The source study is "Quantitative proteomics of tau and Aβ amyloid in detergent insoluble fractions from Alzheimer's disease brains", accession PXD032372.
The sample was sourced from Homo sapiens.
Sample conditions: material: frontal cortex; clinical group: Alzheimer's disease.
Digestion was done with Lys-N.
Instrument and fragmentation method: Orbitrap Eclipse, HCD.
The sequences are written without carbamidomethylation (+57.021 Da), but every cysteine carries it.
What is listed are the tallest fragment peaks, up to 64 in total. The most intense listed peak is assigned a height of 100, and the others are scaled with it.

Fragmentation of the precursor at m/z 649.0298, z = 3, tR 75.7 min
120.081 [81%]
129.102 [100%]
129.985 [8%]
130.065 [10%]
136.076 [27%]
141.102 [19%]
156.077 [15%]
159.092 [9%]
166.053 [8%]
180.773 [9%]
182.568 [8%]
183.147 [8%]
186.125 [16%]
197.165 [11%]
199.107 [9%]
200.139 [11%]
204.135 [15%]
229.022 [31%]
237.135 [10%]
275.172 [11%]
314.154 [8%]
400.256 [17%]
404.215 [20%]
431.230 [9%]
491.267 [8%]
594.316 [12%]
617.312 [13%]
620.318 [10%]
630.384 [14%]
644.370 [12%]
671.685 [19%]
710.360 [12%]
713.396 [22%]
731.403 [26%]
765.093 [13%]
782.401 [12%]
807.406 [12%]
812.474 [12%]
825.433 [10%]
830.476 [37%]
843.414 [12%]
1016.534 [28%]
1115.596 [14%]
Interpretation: KASIPFSVVGSNQLIEAKG
Confidence: 0.99
Calculated monoisotopic mass: 1944.0680 Da | Precursor error: -0.2 ppm | Share of listed intensity explained: 47% | Cleavages seen: 11 of 18 | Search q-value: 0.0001 | Observed mass: 1944.068 Da | Residues the ladder does not order: K1-A2, S3-I4, P5-F6, G10-N12, K18-G19
What each peak is: Imm-F (120.081), b8 (830.476), y10 (1016.534), b7 (731.403), b7-H2O (713.396), y4 (404.215), b4 (400.256), y2-H2O (186.125), y2 (204.135), y11 (1115.596), y6 (630.384), b8-H2O (812.474), b12(2+) (594.316), b6 (644.370), b2 (200.139), y3 (275.172), int(PFSV) (431.230)